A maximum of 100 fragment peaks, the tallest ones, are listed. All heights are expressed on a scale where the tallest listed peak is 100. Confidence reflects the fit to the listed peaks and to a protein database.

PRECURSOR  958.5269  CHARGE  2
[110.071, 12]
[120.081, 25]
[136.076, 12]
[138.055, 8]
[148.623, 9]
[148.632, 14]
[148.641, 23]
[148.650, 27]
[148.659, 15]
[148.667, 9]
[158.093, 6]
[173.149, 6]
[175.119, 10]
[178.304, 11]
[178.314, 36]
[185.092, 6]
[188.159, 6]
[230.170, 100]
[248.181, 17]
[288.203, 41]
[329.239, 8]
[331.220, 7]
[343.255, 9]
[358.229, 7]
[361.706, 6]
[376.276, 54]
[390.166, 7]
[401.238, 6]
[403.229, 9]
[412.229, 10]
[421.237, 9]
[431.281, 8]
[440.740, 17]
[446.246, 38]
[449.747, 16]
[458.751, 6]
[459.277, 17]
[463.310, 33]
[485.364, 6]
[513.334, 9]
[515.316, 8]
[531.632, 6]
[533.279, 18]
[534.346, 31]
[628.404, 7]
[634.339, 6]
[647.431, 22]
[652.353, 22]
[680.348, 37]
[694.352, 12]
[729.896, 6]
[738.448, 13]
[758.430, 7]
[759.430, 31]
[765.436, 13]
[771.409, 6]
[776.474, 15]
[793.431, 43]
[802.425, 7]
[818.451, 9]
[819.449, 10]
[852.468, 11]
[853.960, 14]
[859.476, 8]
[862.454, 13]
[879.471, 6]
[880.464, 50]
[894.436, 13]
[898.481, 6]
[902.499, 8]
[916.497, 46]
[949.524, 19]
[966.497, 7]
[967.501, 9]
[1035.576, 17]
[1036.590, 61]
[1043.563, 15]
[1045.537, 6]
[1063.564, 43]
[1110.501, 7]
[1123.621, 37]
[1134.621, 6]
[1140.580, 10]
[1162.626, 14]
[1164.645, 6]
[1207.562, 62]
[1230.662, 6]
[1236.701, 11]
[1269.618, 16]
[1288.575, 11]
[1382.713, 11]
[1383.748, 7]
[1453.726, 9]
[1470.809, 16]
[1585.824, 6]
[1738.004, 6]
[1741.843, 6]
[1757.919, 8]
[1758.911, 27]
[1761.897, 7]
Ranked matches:
1) [TMT6plex]-TDSFLSPYEIASK[TMT6plex] (0.99)
Modified residues: a TMT 6/10/11-plex tag on the N-terminus and a TMT 6/10/11-plex tag on K13 | Chemical formula: C82[13C]8H140N16[15N]2O27 | Theoretical neutral mass: 1915.0344 Da | Bond coverage: 11 of 12 | Neutral mass: 1915.039 Da | Order not fixed by the main ion series: P7-Y8
Identified fragments: 376.276 -> y1, 463.310 -> y2, 534.346 -> y3, 647.431 -> y4, 776.474 -> y5, 1036.590 -> y7, 1123.621 -> y8, 1236.701 -> y9, 1470.809 -> y11, 1585.824 -> y12, 331.220 -> b1, 446.246 -> b2, 533.279 -> b3, 680.348 -> b4, 793.431 -> b5, 880.464 -> b6, 1140.580 -> b8, 1269.618 -> b9, 1382.713 -> b10, 862.454 -> b6-H2O, 652.353 -> a4, 765.436 -> a5, 852.468 -> a6, 949.524 -> precursor-H2O^2, 390.166 -> int PYE, 120.081 -> imm F, 136.076 -> imm Y, 230.170 -> tag ion
Likely also present: [TMT6plex]-AGTPTTTGFVMNMQPSEAEAGYDLR/3 at m/z 958.46, with 175.119 -> y1, 288.203 -> y2, 358.229 -> b2, 403.229 -> y3, 459.277 -> b3, 694.352 -> y6, 758.430 -> b6, 859.476 -> b7, 894.436 -> y8, 916.497 -> b8, 1063.564 -> b9, 1162.626 -> b10, 1207.562 -> y11

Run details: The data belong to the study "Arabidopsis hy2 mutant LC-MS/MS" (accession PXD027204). Derived from Arabidopsis thaliana. Seedlings lysed in urea/SDS buffer, FASP digestion, TMT6 labelling, offline pre-fractionation on Ultimate 3000, nano-LC-MS/MS on Orbitrap Fusion Lumos with EASY-nLC; Proteome Discoverer 2.1 and Scaffold Q+. Conditions of this sample: strain: Col-4; material: seedlings; genotype: wild type; medium: half-strength Murashige and Skoog, 1% sucrose, agar; fraction: 5. Digestion was done with trypsin. Fragmentation was carried out by HCD, with Orbitrap Fusion Lumos as the instrument.